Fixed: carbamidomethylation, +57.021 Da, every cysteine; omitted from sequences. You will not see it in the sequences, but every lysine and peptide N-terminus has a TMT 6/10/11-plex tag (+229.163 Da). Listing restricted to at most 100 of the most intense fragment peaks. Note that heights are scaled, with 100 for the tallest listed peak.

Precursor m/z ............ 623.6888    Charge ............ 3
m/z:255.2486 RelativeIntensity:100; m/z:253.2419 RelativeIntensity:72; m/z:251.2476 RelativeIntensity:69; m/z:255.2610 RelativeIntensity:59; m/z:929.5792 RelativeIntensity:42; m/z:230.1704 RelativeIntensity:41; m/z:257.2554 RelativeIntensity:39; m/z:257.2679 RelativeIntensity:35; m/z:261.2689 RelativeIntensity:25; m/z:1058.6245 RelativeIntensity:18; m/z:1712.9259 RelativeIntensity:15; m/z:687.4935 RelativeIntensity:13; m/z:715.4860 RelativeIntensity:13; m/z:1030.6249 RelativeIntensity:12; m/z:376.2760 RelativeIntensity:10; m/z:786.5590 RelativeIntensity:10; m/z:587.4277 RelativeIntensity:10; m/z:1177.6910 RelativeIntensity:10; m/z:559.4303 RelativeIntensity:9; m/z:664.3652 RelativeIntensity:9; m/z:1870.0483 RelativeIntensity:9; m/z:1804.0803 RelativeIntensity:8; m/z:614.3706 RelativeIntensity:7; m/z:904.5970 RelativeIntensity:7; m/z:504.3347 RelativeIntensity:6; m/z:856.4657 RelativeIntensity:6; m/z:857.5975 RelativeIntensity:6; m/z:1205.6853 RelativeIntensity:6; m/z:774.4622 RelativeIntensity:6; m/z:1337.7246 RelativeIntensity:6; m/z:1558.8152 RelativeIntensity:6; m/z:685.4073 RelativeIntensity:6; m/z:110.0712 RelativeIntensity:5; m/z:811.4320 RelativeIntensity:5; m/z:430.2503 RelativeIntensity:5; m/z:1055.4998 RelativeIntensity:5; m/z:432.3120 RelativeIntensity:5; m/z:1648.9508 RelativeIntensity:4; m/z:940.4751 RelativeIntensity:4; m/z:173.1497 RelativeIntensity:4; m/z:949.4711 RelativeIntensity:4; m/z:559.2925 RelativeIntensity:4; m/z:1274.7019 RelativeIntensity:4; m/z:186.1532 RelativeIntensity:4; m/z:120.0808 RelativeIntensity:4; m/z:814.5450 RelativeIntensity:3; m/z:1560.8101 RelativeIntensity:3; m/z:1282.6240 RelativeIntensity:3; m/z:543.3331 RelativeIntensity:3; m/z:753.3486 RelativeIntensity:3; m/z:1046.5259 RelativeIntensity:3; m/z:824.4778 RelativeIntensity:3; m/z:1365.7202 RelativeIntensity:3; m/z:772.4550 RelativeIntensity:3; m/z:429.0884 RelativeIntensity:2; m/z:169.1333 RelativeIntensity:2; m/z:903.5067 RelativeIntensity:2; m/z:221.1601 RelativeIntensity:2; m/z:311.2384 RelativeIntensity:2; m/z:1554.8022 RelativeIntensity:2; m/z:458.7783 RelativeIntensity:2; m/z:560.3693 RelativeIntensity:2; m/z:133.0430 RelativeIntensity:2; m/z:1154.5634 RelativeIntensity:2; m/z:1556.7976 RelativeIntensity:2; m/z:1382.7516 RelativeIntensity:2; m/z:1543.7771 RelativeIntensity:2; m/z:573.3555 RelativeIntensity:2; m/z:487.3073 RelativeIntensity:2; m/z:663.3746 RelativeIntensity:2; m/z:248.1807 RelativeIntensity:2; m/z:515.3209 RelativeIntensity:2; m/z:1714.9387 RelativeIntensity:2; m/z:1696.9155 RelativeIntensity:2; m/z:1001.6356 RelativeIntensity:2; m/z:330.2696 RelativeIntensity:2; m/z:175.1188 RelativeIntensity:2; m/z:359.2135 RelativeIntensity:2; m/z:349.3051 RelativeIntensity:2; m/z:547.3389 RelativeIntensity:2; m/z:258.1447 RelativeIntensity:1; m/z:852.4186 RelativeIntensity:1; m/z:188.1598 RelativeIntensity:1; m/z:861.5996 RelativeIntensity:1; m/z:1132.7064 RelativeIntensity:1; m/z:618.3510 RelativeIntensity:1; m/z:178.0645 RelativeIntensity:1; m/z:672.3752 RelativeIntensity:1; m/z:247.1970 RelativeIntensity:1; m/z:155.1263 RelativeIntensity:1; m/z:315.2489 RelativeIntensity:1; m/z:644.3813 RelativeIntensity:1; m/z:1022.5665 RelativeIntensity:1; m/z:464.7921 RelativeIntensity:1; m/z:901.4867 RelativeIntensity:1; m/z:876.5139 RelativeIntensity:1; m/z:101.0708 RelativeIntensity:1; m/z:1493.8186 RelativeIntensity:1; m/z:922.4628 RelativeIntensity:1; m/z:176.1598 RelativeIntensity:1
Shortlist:
- KQVDEFCQK - 0.99
Monoisotopic mass: 1868.0435 Da
Mass error: +0.6 ppm
Intensity explained: 29%
Bond coverage: 8 of 8
Protein match: Proteasome activator complex subunit 1 (A0A3Q2CAW6)
Taxon: Cyprinodon variegatus
Neutral mass: 1868.045 Da
Peak annotations:
Q immonium 101.0708
F immonium 120.0808
C(cam) immonium 133.0430
whole tag 230.1704
y1 376.2760
y2-NH3 487.3073
y2 504.3347
a1 559.4303
b1 587.4277
y3 664.3652
a2 687.4935
b2 715.4860
a3 786.5590
y4 811.4320
b3 814.5450
y5-H2O 922.4628
b4 929.5792
y5 940.4751
a5 1030.6249
y6 1055.4998
b5 1058.6245
y7 1154.5634
a6 1177.6910
b6 1205.6853
y8 1282.6240
a7 1337.7246
b7 1365.7202

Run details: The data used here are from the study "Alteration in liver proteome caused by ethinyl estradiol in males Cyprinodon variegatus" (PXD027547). The sample was taken from Cyprinodon variegatus. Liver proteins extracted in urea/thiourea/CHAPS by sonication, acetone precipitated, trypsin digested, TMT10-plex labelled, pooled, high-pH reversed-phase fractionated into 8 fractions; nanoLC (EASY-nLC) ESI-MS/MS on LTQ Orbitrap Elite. The sample: run type: fraction series; material: liver; sex: male; TMT mix: 5 ethinyl estradiol 100 ng/L pools and 5 solvent control (DMSO) pools; time: 7 days exposure. The protease used was trypsin. Analysis was carried out on LTQ Orbitrap Elite.